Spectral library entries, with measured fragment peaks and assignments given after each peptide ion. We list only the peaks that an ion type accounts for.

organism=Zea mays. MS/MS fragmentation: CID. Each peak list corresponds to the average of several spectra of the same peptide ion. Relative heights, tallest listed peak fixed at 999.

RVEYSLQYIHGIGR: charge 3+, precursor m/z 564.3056
```
270.152|86 "y5(2+)"
385.211|92 "b3"
402.239|562 "y4"
463.743|51 "y8-NH3(2+)"
522.268|103 "y5-NH3"
539.296|999 "y5"
548.274|102 "b4"
558.622|156 "precursor-NH3(3+)"
607.311|69 "a5"
617.294|178 "b5-H2O"
635.305|509 "b5"
645.324|84 "b10(2+)"
652.378|473 "y6"
720.392|194 "a6"
748.387|507 "b6"
815.440|423 "y7"
848.448|99 "a7"
876.445|579 "b7"
926.474|70 "y8-NH3"
943.497|123 "y8"
1011.510|113 "a8"
1039.505|310 "b8"
1124.599|98 "a9"
1152.589|146 "b9"
```
Estimated confidence: 99%

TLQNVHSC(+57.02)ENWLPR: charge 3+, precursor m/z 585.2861
```
215.137|210 "b2"
272.167|124 "y2"
571.323|143 "y4"
590.760|173 "y9-H2O(2+)"
599.763|241 "y9(2+)"
706.318|271 "y11(2+)"
761.339|429 "y12-H2O(2+)"
761.839|539 "y12-NH3(2+)"
762.335|901 "y12-NH3(2+)+i"
770.349|999 "y12(2+)"
814.406|200 "y6"
974.431|164 "y7"
1061.467|398 "y8"
```
Estimated confidence: 99%

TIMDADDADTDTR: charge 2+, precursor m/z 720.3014
```
187.139|116 "a2"
215.135|162 "b2"
247.070|67 "MD internal"
276.160|137 "y2"
318.106|56 "MDA internal"
346.171|99 "b3"
443.184|55 "b4-H2O"
461.195|156 "b4"
492.232|148 "y4"
514.224|92 "b5-H2O"
532.234|51 "b5"
607.255|315 "y5"
613.225|537 "y11(2+)"
647.260|79 "b6"
669.764|104 "y12(2+)"
678.294|299 "y6"
793.320|427 "y7"
833.327|59 "b8"
908.346|795 "y8"
979.384|726 "y9"
1094.407|829 "y10"
1225.447|999 "y11"
```
Estimated confidence: 99%

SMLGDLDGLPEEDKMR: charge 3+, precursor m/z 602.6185
```
332.157|66 "b3"
434.247|40 "y3"
452.706|101 "y7(2+)"
486.191|20 "b5-H2O"
504.202|31 "b5"
537.759|126 "y9(2+)"
595.272|132 "y10(2+)"
599.260|63 "PEEDK internal"
651.814|70 "y11(2+)"
678.316|73 "y5"
709.324|87 "y12(2+)"
709.824|88 "y12(2+)+i"
737.835|666 "y13(2+)"
785.875|55 "y14-NH3(2+)"
789.328|62 "b8"
794.377|694 "y14(2+)"
807.358|65 "y6"
904.407|999 "y7"
1074.506|65 "y9"
1189.538|50 "y10"
```
Estimated confidence: 99%

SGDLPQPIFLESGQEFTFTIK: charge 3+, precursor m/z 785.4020
```
361.236|566 "y3"
507.262|265 "y8(2+)"
580.265|216 "b6-H2O"
598.272|983 "b6"
609.348|356 "y5"
695.321|422 "b7"
756.418|565 "y6"
808.405|483 "b8"
878.956|659 "y15(2+)"
879.448|866 "y15(2+)+i"
885.468|662 "y7"
937.472|269 "b9-H2O"
955.474|999 "b9"
982.991|440 "y17-NH3(2+)"
991.502|316 "y17(2+)"
1051.528|326 "b10-NH3"
1157.576|601 "y10"
```
Estimated confidence: 99%